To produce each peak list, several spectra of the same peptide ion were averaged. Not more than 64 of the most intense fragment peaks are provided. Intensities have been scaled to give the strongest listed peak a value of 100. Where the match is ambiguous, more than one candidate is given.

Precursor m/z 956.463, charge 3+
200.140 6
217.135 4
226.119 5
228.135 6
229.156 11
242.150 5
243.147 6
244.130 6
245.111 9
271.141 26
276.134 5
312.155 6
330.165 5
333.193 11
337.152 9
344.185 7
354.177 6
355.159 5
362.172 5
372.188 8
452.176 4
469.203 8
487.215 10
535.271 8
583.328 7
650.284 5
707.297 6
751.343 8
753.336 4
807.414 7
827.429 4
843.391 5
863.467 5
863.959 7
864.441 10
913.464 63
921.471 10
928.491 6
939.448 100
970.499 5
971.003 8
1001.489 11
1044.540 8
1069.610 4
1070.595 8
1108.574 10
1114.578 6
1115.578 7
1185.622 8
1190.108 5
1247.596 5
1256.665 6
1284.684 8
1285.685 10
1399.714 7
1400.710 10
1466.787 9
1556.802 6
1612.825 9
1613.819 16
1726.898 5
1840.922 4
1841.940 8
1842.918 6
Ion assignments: {"333.193": "y2", "535.271": "y4", "650.284": "y5", "751.343": "y6", "864.441": "y7", "1001.489": "y8", "1114.578": "y9", "1284.684": "y11", "1399.714": "y12", "1612.825": "y15", "863.467": "y16^2", "1840.922": "y17", "970.499": "y18^2", "228.135": "b2", "312.155": "b3-NH3", "200.140": "a2", "863.959": "y16^2 M+1", "971.003": "y18^2 M+1", "1115.578": "y9 M+1", "1285.685": "y11 M+1", "1400.710": "y12 M+1", "1613.819": "y15 M+1", "1841.940": "y17 M+1", "1842.918": "y17 M+2"}
Proposed peptides:
* NLTD[Methylthio]YGAFVDLGGVDGLLHITDMAWK [near certain]
Molecular formula: C129H195N31O39S2 | Explained intensity: 30% | Source protein: Small ribosomal subunit protein bS1 (rpsA, P0AG67) | Position in protein: 201-226 | Taxon: Escherichia coli | Order not shown by the fragments: N1-L2, T3-F8, G12-V14, G16-L17, M23-A24, W25-K26

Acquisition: The sample material stems from Escherichia coli. Fragmentation type: HCD.